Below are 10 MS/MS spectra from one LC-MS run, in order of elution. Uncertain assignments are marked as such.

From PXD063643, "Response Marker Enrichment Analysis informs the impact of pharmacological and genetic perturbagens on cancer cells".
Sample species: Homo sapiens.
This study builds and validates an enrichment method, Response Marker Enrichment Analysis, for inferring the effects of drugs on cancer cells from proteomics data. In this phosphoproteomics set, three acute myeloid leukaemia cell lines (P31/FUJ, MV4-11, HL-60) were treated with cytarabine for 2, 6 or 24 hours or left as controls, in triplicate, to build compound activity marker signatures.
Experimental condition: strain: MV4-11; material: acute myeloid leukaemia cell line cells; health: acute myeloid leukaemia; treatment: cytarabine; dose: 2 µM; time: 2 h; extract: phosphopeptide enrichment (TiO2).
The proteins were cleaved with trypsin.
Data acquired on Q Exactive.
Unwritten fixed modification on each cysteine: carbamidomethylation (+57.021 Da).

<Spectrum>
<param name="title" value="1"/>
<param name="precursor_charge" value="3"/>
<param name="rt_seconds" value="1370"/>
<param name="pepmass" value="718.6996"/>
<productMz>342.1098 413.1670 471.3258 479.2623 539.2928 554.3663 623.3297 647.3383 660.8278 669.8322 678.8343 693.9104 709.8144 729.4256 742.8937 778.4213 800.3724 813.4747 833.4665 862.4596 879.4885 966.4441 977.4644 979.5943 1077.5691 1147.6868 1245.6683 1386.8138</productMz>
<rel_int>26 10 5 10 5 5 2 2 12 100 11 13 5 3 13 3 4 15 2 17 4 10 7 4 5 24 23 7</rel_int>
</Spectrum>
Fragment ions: 413.1670 b4-H2O, 471.3258 y4, 479.2623 int PAAPAA, 539.2928 y9²⁺, 554.3663 y5-H3PO4, 623.3297 y11²⁺, 693.9104 y14-H3PO4²⁺, 729.4256 y15-H3PO4²⁺, 742.8937 y14²⁺, 778.4213 y15²⁺, 813.4747 y17-H3PO4²⁺, 862.4596 y17²⁺, 979.5943 y9-H3PO4, 1077.5691 y9, 1147.6868 y11-H3PO4, 1245.6683 y11, 1386.8138 y14-H3PO4
Best hit: [+42.0106]-SETAPAAPAAPAPAEKT[+79.9663]PVKK
Reliability: 0.90
Alternative assignments: none found
Modifications: acetylation on the N-terminus and phosphorylation on T17
Elemental formula: C92H153N24O33P
Calculated mass: 2153.0770 Da
Order not fixed by the main ion series: S1-A4, P5-A6, P8-A10, P11-A12, P13-T17, P18-K21

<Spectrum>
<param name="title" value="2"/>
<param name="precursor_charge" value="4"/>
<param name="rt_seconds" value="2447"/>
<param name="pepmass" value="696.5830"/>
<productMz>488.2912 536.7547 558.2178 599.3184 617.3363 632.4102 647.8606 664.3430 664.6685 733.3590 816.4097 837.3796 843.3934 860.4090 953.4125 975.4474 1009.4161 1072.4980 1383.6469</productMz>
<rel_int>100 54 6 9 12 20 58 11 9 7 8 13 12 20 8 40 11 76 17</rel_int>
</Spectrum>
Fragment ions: 488.2912 y4, 536.7547 y9²⁺, 599.3184 y5-H2O, 617.3363 y5, 843.3934 y7-NH3, 860.4090 y7, 975.4474 y8, 1072.4980 y9
Best hit: S[+79.9663]PTSPSHLTHFKPLTPDQDEPPFK
Reliability: 0.35
Alternative assignments: SPTS[+79.9663]PSHLTHFKPLTPDQDEPPFK (0.15)

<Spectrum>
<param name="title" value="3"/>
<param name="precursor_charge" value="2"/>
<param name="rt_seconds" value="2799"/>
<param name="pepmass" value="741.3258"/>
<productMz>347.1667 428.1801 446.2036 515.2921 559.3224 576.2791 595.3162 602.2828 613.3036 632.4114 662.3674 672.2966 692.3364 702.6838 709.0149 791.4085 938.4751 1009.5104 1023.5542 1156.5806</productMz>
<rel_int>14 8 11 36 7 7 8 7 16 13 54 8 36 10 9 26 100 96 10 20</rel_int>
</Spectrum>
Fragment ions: 446.2036 b5-H3PO4, 515.2921 y4, 613.3036 y10-H3PO4²⁺, 662.3674 y5, 692.3364 precursor-H3PO4²⁺, 791.4085 y6, 938.4751 y7, 1009.5104 y8, 1156.5806 y9
Best hit: SAS[+79.9663]FAFEFPKDR
Reliability: 0.95
Alternative assignments: S[+79.9663]ASFAFEFPKDR (0.05)
Modifications: phosphorylation on S3
Elemental formula: C65H93N16O22P
Calculated mass: 1480.6388 Da
Order not fixed by the main ion series: S1-S3, P9-R12

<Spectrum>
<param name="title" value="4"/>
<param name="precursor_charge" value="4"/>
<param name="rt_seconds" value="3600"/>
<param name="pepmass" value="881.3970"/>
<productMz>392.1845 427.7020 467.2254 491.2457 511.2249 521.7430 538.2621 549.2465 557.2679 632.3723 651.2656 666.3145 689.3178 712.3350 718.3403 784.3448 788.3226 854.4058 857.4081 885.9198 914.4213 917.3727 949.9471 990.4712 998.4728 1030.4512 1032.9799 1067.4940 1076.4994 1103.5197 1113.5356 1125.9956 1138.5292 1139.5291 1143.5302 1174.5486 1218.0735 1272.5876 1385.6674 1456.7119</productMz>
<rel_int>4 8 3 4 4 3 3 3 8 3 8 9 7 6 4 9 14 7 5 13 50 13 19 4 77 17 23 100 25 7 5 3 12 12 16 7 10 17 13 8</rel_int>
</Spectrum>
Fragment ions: 491.2457 y4, 651.2656 y5, 788.3226 y6, 857.4081 y15²⁺, 885.9198 y16²⁺, 914.4213 y17²⁺, 917.3727 y7, 949.9471 y18²⁺, 998.4728 y19²⁺, 1030.4512 y8, 1032.9799 y20-H3PO4²⁺, 1076.4994 y21-H3PO4²⁺, 1113.5356 b14-H2O, 1143.5302 y9, 1272.5876 y10, 1385.6674 y11, 1456.7119 y12
Best hit: STAPSAAASASASAAASS[+79.9663]PAGGGAEALELLEHCGVCR
Reliability: 0.65
Alternative assignments: STAPS[+79.9663]AAASASASAAASSPAGGGAEALELLEHCGVCR (0.05)

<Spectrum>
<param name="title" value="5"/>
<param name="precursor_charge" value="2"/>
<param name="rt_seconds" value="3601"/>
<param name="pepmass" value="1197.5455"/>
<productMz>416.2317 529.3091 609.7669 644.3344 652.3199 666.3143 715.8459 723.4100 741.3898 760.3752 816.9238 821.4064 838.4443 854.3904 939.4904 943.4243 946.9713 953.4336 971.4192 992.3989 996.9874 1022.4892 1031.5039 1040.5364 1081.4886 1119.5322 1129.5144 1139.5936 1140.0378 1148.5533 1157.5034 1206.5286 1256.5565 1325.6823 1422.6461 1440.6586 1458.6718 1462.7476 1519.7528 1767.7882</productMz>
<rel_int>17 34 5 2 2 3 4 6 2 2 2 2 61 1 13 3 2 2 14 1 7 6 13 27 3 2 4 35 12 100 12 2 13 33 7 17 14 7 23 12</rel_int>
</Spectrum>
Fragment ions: 416.2317 y4, 529.3091 y5, 644.3344 y6, 741.3898 y7, 760.3752 y14²⁺, 816.9238 y15²⁺, 821.4064 y8-NH3, 838.4443 y8, 939.4904 y9, 971.4192 b10-H3PO4, 996.9874 y19²⁺, 1031.5039 y20-H3PO4²⁺, 1040.5364 y10, 1139.5936 y11, 1148.5533 precursor-H3PO4²⁺, 1157.5034 b11-H3PO4, 1256.5565 b12-H3PO4, 1325.6823 y12, 1458.6718 b14-H3PO4, 1462.7476 y13, 1519.7528 y14, 1767.7882 b17-H3PO4
Best hit: SFS[+79.9663]TGSDLGHWVTTPPDIPGSR
Reliability: 0.60
Alternative assignments: S[+79.9663]FSTGSDLGHWVTTPPDIPGSR (0.25); SFSTGS[+79.9663]DLGHWVTTPPDIPGSR (0.10)

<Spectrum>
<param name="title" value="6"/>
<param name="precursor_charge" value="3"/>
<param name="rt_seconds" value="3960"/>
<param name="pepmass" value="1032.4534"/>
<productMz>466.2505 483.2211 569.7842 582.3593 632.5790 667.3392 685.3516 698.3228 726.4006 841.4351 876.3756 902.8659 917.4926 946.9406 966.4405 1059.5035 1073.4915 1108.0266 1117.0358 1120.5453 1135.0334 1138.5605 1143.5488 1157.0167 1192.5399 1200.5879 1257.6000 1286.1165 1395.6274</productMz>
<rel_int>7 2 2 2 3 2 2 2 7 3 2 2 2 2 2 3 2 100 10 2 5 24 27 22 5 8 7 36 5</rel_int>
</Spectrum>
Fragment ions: 466.2505 y4, 483.2211 b6-H2O, 569.7842 y10²⁺, 667.3392 b8-H2O, 685.3516 b8, 698.3228 y12²⁺, 726.4006 y6, 841.4351 y7, 946.9406 y17-H3PO4²⁺, 1120.5453 y10-H2O, 1138.5605 y10, 1157.0167 y20-H3PO4²⁺, 1192.5399 y21-H3PO4²⁺, 1395.6274 y12
Best hit: GSALGDLAPS[+79.9663]RPPSFS[+79.9663]PCPAEDLFPGHR
Reliability: 0.65
Alternative assignments: GSALGDLAPS[+79.9663]RPPS[+79.9663]FSPCPAEDLFPGHR (0.10); GSALGDLAPSRPPS[+79.9663]FS[+79.9663]PCPAEDLFPGHR (0.10)

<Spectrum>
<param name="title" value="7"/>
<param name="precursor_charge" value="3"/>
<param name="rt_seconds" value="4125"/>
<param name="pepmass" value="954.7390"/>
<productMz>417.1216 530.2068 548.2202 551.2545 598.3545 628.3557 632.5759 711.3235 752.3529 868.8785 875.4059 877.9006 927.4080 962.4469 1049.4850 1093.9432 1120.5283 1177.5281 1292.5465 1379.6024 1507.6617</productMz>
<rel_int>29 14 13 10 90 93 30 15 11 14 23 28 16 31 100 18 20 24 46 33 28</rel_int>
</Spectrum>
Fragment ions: 628.3557 y5, 875.4059 y7, 962.4469 y8, 1049.4850 y9, 1120.5283 y10, 1177.5281 y11
Best hit: GMEGLIS[+79.9663]PTEAM[+15.9949]GNSNGASSSCPGWLR
Reliability: 0.30
Alternative assignments: GM[+15.9949]EGLIS[+79.9663]PTEAMGNSNGASSSCPGWLR (0.25)

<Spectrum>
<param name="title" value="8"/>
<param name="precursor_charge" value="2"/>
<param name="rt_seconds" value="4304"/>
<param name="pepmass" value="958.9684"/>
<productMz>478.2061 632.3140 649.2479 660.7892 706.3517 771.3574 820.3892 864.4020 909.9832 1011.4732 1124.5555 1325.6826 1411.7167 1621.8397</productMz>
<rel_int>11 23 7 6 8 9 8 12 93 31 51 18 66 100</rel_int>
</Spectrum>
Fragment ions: 706.3517 y13²⁺, 864.4020 y8, 909.9832 precursor-H3PO4²⁺, 1011.4732 y9, 1124.5555 y10, 1411.7167 y13, 1621.8397 y15
Best hit: KS[+79.9663]PLSSILFSALDSDTR
Reliability: 0.90
Alternative assignments: none found
Modifications: phosphorylation on S2
Elemental formula: C80H134N21O31P
Calculated mass: 1915.9292 Da
Order not fixed by the main ion series: K1-S2, P3-L4, S5-I7, S10-R17

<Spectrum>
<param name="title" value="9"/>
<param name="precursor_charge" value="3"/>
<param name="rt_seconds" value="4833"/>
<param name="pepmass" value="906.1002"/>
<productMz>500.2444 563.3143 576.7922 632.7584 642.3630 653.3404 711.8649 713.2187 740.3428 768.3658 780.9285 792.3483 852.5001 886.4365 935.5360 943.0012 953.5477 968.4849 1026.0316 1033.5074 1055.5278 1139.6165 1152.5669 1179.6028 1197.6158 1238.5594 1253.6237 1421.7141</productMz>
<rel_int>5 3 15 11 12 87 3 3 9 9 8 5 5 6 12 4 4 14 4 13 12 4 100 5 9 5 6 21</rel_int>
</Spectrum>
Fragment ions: 576.7922 y10²⁺, 653.3404 y5, 768.3658 y6, 886.4365 b9-H3PO4, 968.4849 y8, 1055.5278 y9, 1152.5669 y10, 1197.6158 b12-H3PO4, 1253.6237 y11, 1421.7141 y13
Best hit: DEPPPLS[+79.9663]PAPLTPATPSSLDPFFSR
Reliability: 0.70
Alternative assignments: DEPPPLSPAPLT[+79.9663]PATPSSLDPFFSR (0.20)

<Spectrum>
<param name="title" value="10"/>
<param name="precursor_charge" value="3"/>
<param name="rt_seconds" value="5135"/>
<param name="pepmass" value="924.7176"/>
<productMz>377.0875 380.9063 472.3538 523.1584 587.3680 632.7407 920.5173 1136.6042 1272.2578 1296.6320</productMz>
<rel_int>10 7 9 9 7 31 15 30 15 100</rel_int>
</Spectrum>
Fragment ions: 472.3538 y4, 587.3680 y5, 920.5173 y7, 1136.6042 y9, 1296.6320 y10
Best hit: ACS[+79.9663]PCSSQSSSSGICTDFWDLLVK
Reliability: 0.25
Alternative assignments: ACSPCSS[+79.9663]QSSSSGICTDFWDLLVK (0.05); ACSPCS[+79.9663]SQSSSSGICTDFWDLLVK (0.05); ACSPCSSQS[+79.9663]SSSGICTDFWDLLVK (0.05)